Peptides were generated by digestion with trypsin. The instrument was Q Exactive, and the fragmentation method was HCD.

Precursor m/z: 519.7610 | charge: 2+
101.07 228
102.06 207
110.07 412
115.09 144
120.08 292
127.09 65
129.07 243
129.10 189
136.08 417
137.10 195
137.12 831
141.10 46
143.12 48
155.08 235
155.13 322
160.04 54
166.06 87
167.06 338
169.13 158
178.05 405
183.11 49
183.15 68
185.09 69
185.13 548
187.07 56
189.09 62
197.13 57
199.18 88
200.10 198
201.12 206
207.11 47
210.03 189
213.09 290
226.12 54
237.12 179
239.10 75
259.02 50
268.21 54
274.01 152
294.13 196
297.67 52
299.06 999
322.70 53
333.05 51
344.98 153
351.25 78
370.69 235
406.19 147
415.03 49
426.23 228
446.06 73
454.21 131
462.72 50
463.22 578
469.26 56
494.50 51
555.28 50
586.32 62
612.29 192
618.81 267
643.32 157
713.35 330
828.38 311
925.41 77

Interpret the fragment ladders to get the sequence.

The precursor sits at m/z 519.7610 with charge 2+, so the neutral mass is 1037.507 Da.

y series, read from the C-terminus, starting from water plus a proton (19.018):
y1 185.13: +166.11 = R(+10.01)
y(n) 426.23: +241.10 = a gap of unknown composition
y(n) 555.28: +129.05 = E
y(n) 612.29: +57.01 = G
y(n) 713.35: +101.06 = T
y(n) 828.38: +115.03 = D
y(n) 925.41: +97.03 = P
Step from the last y ion to MH+: 113.10 = L/I

Combined: LPDTGE<241.10>R[Label:13C(6)15N(4)]. These steps give only the mass of each gap. Any L could be I.

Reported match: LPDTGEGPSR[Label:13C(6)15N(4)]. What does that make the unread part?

Gap 241.10 -> GPS (241.106)
Peptide mass: 1037.502 Da (calculated).

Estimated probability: 0.99
Ion assignments: 102.06 immonium E, 183.15 a2, 185.13 y1, 426.23 y4, 454.21 y9-H2O++, 463.22 y9++, 555.28 y5, 612.29 y6, 713.35 y7, 828.38 y8, 925.41 y9